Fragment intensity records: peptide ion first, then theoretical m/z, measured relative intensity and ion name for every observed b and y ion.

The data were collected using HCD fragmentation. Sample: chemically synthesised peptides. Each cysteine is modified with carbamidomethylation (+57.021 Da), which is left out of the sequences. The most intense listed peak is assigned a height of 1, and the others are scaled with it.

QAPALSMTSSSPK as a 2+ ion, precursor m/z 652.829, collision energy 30
1105.5558/1.00 <y11>
1008.5031/0.16 <y10>
937.4659/0.27 <y9>
824.3818/0.60 <y8>
737.3498/0.20 <y7>
606.3093/0.20 <y6>
588.8001/0.02 <y12^2>
553.2816/0.85 <y11^2>
505.2617/0.07 <y5>
418.2296/0.03 <y4>
331.1976/0.03 <y3>
297.1557/0.02 <b3>
244.1656/0.16 <y2>
200.1030/0.24 <b2>
147.1128/0.10 <y1>

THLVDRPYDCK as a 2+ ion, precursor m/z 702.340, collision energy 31
1165.5670/1.00 <y9>
1097.5375/0.45 <b9>
1052.4829/0.53 <y8>
953.4146/0.26 <y7>
838.3876/0.17 <y6>
722.3944/0.04 <b6>
682.2865/0.05 <y5>
651.8166/0.32 <y10^2>
629.2877/0.04 <b10^2>
583.2872/0.05 <y9^2>
566.2933/0.03 <b5>
451.2664/0.03 <b4>
422.1704/0.04 <y3>
352.1979/0.42 <b3>
307.1435/0.49 <y2>
239.1139/0.94 <b2>
147.1128/0.04 <y1>

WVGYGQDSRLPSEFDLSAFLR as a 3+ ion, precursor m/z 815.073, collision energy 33
1394.7314/0.04 <y12>
1281.6473/0.15 <y11>
1184.5946/0.02 <y10>
1129.0660/0.18 <y20^2>
1097.5626/0.02 <y9>
1079.5319/1.00 <y19^2>
1051.0211/0.14 <y18^2>
969.4894/0.31 <y17^2>
968.5200/0.07 <y8>
940.9787/0.02 <y16^2>
876.9494/0.06 <y15^2>
821.4516/0.05 <y7>
819.4359/0.46 <y14^2>
706.4246/0.26 <y6>
641.3273/0.02 <y11^2>
593.3406/0.08 <y5>
506.3085/0.02 <y4>
435.2714/0.02 <y3>
343.1765/0.07 <b3>
288.2030/0.01 <y2>
286.1550/0.12 <b2>
175.1190/0.12 <y1>

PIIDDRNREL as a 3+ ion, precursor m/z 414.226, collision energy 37
572.3094/0.53 <y9^2>
531.2885/0.13 <y4>
515.7675/1.00 <y8^2>
459.2254/0.57 <y7^2>
439.2551/0.02 <b4>
417.2456/0.03 <y3>
401.7119/0.92 <y6^2>
344.1985/0.33 <y5^2>
211.1441/0.13 <b2>
132.1019/0.06 <y1>